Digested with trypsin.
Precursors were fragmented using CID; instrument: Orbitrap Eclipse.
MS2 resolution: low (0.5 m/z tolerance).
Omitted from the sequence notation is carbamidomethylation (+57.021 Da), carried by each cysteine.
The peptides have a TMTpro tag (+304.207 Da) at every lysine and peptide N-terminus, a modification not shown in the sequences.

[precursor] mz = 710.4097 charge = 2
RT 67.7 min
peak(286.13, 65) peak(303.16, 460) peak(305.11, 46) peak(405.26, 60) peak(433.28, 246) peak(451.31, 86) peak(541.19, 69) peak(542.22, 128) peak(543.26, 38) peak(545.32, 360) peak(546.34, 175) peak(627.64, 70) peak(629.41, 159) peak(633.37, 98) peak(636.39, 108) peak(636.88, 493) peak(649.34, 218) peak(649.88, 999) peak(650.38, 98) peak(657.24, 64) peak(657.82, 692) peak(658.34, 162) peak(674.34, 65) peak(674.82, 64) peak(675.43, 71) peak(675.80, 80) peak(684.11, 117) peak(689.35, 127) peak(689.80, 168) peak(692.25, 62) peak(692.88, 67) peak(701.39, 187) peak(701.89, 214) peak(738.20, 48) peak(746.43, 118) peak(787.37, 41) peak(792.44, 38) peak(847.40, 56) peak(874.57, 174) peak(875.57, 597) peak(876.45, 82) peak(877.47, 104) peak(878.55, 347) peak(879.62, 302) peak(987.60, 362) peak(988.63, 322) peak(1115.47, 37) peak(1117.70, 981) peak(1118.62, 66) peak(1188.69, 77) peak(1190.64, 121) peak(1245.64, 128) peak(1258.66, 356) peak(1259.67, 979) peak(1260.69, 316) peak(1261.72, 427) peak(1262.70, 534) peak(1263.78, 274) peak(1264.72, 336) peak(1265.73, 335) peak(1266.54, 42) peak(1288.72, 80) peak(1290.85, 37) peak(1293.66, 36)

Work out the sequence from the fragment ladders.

Precursor neutral mass is 1418.805 Da (m/z 710.4097, charge state 2+).

The y series is read from the C-terminus and starts from water plus a proton (19.018):
y2 303.16: +284.14 = a gap that could be F + H, or H + M(+15.99), or Q + R
y4 545.32: +242.16 = a gap that could be E + L/I, or N + Q
y5 674.34: +129.02 = E
y6 787.37: +113.03 = L/I
y7 874.57: +87.20 = S
y8 987.60: +113.03 = L/I
The gap from the last y ion to the whole peptide (MH+) is 432.21, which corresponds to Q with the terminal +304.21

Series: b; read from: N-terminus; start: a proton (1.007):
b1 433.28: +432.27 = Q with the terminal +304.21
b2 546.34: +113.06 = L/I
b3 633.37: +87.03 = S
b4 746.43: +113.06 = L/I
b5 875.57: +129.14 = E
b7 1117.70: +242.13 = a gap that could be E + L/I, or N + Q
b8 1245.64: +127.94 = Q
How far from the last b ion to MH+ minus water? 156.16 = R

Putting the steps together: QLSLE[242.13]QR. This is not a full sequence. Each L may be isoleucine.

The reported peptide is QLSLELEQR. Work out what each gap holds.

LE weighs 242.127, for the gap of 242.13.
Peptide mass: 1418.805 Da (calculated).

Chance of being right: 0.99
Ions assigned: 1117.70 (b7+) | 875.57 (b5+) | 303.16 (y2+) | 987.60 (y8+) | 545.32 (y4+) | 433.28 (b1+) | 701.39 (p-H2O++) | 546.34 (b2+) | 874.57 (y7+) | 1245.64 (b8+) | 746.43 (b4+) | 633.37 (b3+) | 876.45 (b5+ isotope) | 1118.62 (b7+ isotope) | 286.13 (y2-NH3+) | 674.34 (y5+) | 405.26 (a1+) | 787.37 (y6+)